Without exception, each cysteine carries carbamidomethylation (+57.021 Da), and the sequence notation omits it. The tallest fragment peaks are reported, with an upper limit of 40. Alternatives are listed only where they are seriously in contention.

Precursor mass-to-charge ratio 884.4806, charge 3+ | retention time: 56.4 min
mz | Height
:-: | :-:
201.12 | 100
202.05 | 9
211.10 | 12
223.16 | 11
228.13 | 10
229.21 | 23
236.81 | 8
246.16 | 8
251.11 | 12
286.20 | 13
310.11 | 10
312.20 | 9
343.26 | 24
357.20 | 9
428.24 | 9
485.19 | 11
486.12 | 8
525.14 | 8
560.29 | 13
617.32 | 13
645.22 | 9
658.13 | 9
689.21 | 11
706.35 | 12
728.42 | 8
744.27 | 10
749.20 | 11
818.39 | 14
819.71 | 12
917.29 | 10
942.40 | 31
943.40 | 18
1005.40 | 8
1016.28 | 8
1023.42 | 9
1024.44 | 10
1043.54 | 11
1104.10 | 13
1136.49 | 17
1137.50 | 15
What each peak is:
* 645.22 = y6
* 744.27 = y7 +V
* 942.40 = y9 +PT
* 1043.54 = y10 +T
* 706.35 = b6
* 1023.42 = b9 +GEM
* 1136.49 = b10 +L
* 617.32 = b11 2+ +P
* 1005.40 = b9-H2O
* 428.24 = a4
* 943.40 = y9 iso1
* 1137.50 = b10 iso1
Top hit: LLNDHLGEMLPIVYTPTVGTAIQR
Estimated confidence: probable, 90%
Mods: none
Chemical formula: C119H195N31O35S
Error: +1.8 ppm
Explained intensity: 29%
Taxon: Bacillus subtilis
Stretches of unproven order: L1-L6, G7-M9, I12-Y14, P16-T17, G19-R24

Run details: Derived from Bacillus subtilis subsp. subtilis NCIB 3610 = ATCC 6051 = DSM 10. Sample conditions: strain: NCIB 3610; material: pellicle biofilm cells; time: 28 h. The protease here was trypsin. Note that fragmentation was by HCD. Low-resolution MS/MS; allow 0.5 m/z on fragment masses.